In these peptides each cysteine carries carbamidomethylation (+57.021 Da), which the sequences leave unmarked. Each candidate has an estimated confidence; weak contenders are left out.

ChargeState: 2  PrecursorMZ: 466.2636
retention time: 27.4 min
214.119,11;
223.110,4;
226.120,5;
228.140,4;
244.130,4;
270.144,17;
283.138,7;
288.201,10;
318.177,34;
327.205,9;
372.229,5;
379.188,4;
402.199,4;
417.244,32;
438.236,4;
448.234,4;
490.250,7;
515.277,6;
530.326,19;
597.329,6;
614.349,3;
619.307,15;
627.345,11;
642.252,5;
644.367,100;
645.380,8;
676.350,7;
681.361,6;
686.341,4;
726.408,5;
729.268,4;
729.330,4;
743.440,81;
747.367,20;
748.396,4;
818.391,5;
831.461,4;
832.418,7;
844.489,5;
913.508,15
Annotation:
214.119 → internal-VN
244.130 → y2-NH3
270.144 → b3-H2O
318.177 → y3
327.205 → internal-VNL
372.229 → y7++
402.199 → b4
417.244 → y4
515.277 → b5
530.326 → y5
597.329 → b6-NH3
614.349 → b6
627.345 → y6-NH3
644.367 → y6
726.408 → y7-NH3
743.440 → y7
844.489 → y8
Proposed sequence: STVNLVGNK (prob. 0.99)
Formula: C39H70N12O14
Monoisotopic mass: 930.5134 Da
Mass error: -0.9 ppm
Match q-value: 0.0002
Order not shown by the fragments: G7-K9

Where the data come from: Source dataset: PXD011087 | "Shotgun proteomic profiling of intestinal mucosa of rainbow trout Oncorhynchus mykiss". The analysed material came from Oncorhynchus mykiss. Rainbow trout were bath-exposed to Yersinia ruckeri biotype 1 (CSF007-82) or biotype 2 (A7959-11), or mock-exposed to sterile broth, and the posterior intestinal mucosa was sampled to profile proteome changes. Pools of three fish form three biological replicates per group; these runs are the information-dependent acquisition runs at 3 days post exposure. Sample conditions: material: posterior intestinal mucosa; treatment: Yersinia ruckeri biotype 2 (A7959-11) bath exposure; time: 3 days post exposure; extract: FASP tryptic digest. Digest: trypsin. Acquisition instrument: TripleTOF 5600.